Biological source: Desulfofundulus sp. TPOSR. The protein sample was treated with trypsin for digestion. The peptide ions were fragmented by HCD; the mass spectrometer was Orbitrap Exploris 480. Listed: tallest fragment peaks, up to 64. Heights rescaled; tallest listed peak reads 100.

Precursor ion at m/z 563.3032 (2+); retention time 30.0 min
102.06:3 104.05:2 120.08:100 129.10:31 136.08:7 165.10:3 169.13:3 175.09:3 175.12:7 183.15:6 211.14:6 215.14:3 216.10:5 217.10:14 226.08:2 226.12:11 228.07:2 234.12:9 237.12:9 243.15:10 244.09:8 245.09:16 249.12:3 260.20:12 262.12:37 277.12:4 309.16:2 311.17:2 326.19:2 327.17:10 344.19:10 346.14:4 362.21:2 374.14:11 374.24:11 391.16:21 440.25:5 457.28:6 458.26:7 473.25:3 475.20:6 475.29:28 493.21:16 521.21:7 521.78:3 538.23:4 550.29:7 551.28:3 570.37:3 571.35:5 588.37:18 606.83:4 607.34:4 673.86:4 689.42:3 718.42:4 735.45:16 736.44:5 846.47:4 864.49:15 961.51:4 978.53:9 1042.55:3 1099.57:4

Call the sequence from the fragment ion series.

Precursor neutral mass is 1124.592 Da (m/z 563.3032, charge state 2+).

Series: y; read from: C-terminus; start: water plus a proton (19.018):
y2 260.20: +241.18 = a gap that could be K + L/I
y3 374.24: +114.04 = N
y4 475.29: +101.05 = T
y5 588.37: +113.08 = L/I
y6 735.45: +147.08 = F
y7 864.49: +129.04 = E
y8 978.53: +114.04 = N
The last y ion falls 147.07 short of MH+, which corresponds to F

b ions in order from the N-terminus, measured from a proton (1.007):
b2 262.12: +261.11 = a gap that could be F + N
b3 391.16: +129.04 = E
b4 538.23: +147.07 = F

Result: FNEFLTN<241.18>, incomplete where a mass is shown. Mass does not tell L from I, so L stands for either.

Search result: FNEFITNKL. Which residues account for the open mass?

241.18 Da is KL, whose residues add up to 241.179.
Peptide mass: 1124.587 Da (calculated).

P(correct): 99%
Peak identities:
ion	m/z
y(2)	260.20
y(3)	374.24
y(4)	475.29
y(5)	588.37
y(6)	735.45
y(7)	864.49
y(8)	978.53
b(2)	262.12
b(3)	391.16
b(4)	538.23
y(4)-H2O	457.28
y(4)-NH3	458.26
y(5)-H2O	570.37
y(5)-NH3	571.35
y(6)-NH3	718.42
y(7)-H2O	846.47
y(8)-NH3	961.51
b(2)-NH3	245.09
b(3)-NH3	374.14
b(4)-NH3	521.21
a(2)	234.12
int(IT)	215.14
int(TN)	216.10
int(NE-H2O)	226.08
int(NK)	243.15
int(NE)	244.09
int(EF-CO)	249.12
int(EF)	277.12
int(TNK-H2O)	326.19
int(TNK)	344.19
int(FIT)	362.21
imm E	102.06
imm F	120.08